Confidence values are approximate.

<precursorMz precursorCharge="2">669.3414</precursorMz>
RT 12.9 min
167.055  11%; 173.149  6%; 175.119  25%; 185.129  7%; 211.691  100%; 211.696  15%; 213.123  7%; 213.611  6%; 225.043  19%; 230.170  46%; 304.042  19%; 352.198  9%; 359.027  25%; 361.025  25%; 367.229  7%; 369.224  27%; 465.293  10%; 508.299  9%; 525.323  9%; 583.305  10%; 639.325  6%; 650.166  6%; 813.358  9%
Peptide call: [+229.1629]-HTDDDRPPR
Match probability: 0.99
Mods: a TMT 6/10/11-plex tag on the N-terminus | Matched intensity: 37% | Backbone bonds with an ion: 5 of 8 | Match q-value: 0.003 | Taxon: Mus musculus | Measured neutral mass: 1336.668 Da | Order taken from the database: T2-D3
Fragment annotation: 230.170 tag ion, 369.224 y3, 175.119 y1, 583.305 b3, 813.358 b5, 525.323 y4, 352.198 y3-NH3, 508.299 y4-NH3, 367.229 b1

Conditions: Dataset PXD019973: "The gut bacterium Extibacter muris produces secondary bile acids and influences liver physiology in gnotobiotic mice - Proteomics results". The sample was sourced from Mus musculus. The sample: material: liver. Digestion of the proteins employed trypsin. Recorded on Q Exactive HF.